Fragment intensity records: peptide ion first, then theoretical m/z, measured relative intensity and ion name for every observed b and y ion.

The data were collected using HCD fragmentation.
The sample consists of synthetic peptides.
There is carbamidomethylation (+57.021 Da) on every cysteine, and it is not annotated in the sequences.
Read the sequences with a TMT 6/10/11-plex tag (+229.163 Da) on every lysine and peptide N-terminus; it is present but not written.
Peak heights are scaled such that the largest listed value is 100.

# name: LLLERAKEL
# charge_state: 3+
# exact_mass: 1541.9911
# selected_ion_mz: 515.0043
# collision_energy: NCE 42
peak	m/e	Abundance	ion
1	132.102	7	y1
2	261.145	1	y2
3	343.254	69	b1
4	423.274	28	y5++
5	427.787	15	b5++
6	456.338	100	b2
7	463.305	4	b6++
8	487.795	8	y6++
9	544.337	16	y7++
10	569.422	56	b3
11	600.879	33	y8++
12	618.402	24	y3
13	689.440	34	y4
14	698.465	26	b4
15	925.603	6	b6
16	974.583	2	y6
17	1087.667	2	y7

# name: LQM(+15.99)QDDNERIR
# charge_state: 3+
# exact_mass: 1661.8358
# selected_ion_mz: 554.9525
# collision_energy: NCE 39
peak	m/e	Abundance	ion
1	175.119	35	y1
2	222.656	23	y3++
3	287.177	4	y4++
4	288.203	10	y2
5	343.254	24	b1
6	344.198	100	y5++
7	401.712	72	y6++
8	444.304	4	y3
9	459.225	3	y7++
10	471.313	34	b2
11	523.255	8	y8++
12	618.348	3	b3
13	687.390	4	y5
14	688.327	3	b9++
15	744.869	1	b10++
16	802.417	2	y6
17	861.434	2	b5
18	976.461	2	b6

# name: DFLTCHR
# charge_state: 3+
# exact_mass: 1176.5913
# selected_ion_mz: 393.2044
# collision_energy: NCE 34
peak	m/e	Abundance	ion
1	156.593	5	y2++
2	175.119	37	y1
3	236.608	7	y3++
4	287.132	7	y4++
5	312.178	25	y2
6	345.197	73	b1
7	472.209	44	y3
8	492.266	100	b2
9	573.256	45	y4
10	605.350	21	b3
11	686.340	1	y5
12	706.397	2	b4

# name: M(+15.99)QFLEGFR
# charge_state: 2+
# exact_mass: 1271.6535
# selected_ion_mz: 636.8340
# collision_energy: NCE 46
peak	m/e	Abundance	ion
1	175.119	100	y1
2	322.187	8	y2
3	377.206	6	b1
4	379.209	84	y3
5	505.264	13	b2
6	508.251	11	y4
7	621.336	12	y5
8	652.333	7	b3
9	768.404	16	y6
10	894.459	6	b5
11	896.462	18	y7
12	951.481	5	b6

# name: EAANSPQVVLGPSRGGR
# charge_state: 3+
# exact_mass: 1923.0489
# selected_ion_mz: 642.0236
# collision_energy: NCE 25
peak	m/e	Abundance	ion
1	175.119	26	y1
2	289.162	18	y3
3	315.178	13	y6++
4	343.688	24	y7++
5	359.213	39	b1
6	400.230	21	y8++
7	430.250	18	b2
8	449.764	18	y9++
9	499.299	11	y10++
10	501.287	18	b3
11	611.854	34	y12++
12	615.330	47	b4
13	629.348	27	y6
14	655.370	13	y13++
15	686.369	76	y7
16	702.362	100	b5
17	712.392	15	y14++
18	783.429	92	y16++
19	799.453	37	y8
20	818.454	21	b14++
21	875.476	40	b16++
22	898.522	19	y9
23	927.473	60	b7
24	997.590	8	y10
25	1026.542	35	b8
26	1125.649	16	y11
27	1238.694	8	b10

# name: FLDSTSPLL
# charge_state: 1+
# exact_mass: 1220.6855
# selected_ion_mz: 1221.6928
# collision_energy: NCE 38
peak	m/e	Abundance	ion
1	245.186	2	y2
2	342.239	6	y3
3	377.239	65	b1
4	490.323	26	b2
5	605.350	100	b3
6	692.382	36	b4
7	793.429	25	b5
8	880.461	15	b6
9	977.514	1	b7
10	1090.598	3	b8